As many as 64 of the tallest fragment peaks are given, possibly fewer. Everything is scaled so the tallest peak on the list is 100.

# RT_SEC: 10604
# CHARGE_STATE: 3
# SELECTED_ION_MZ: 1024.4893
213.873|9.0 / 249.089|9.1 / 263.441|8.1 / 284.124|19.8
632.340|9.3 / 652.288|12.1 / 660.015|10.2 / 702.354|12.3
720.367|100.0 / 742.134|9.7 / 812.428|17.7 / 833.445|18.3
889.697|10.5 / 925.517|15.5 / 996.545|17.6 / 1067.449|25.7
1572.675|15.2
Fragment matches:
ion	m/z
internal-PAD	284.124
y5-NH3	632.340
b6-H2O	652.288
y6	812.428
y7	925.517
y8	996.545
b10-NH3	1067.449
Ranking:
* QEFGAHLADDFVSGNPADGFAIYNQFLK, probability 60%
* other, probability 40%
Observed mass: 3070.446 Da

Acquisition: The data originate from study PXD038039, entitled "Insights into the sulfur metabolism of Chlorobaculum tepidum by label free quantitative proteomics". The specimen is from Chlorobaculum tepidum TLS. Sample details: material: whole cell lysate; time: 40 hours post incubation. The protein sample was treated with trypsin for digestion. These are HCD spectra.